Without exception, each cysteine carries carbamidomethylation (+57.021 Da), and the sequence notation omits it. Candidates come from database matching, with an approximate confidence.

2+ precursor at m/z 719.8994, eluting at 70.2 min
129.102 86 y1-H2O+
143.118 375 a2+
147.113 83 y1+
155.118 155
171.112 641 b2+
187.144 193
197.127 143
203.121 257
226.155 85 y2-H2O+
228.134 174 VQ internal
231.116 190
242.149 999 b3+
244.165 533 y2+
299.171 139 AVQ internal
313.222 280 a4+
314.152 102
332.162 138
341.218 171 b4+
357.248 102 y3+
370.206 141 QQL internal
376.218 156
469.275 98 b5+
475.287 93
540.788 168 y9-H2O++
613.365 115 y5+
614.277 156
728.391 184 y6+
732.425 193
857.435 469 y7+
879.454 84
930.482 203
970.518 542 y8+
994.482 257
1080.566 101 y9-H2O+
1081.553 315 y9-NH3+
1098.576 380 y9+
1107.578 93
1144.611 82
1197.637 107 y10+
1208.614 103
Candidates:
1) VAAVQIEDQQLPK (prob. 99%)
Error: +1.0 ppm | Backbone bonds with an ion: 10 of 12 | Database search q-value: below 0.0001 | Protein's organism: Bacillus atrophaeus | Order not fixed by the main ion series: V1-A2
Probable co-eluting peptide: VMTLDM[Oxidation]GTVVAGTK [z=2] - b2+ 231.12, b3+ 332.16, y4+ 376.22, y5+ 475.29, y8+ 732.43, y9+ 879.45, y10+ 994.48, y12+ 1208.61

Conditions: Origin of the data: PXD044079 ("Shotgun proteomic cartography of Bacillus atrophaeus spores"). The sample was prepared from Bacillus atrophaeus ATCC 9372. Sample details: strain: ATCC 9372; material: spores; extract: SDS-PAGE single band, trypsin digest. The peptides result from digestion with trypsin. Acquisition was done on Q Exactive HF.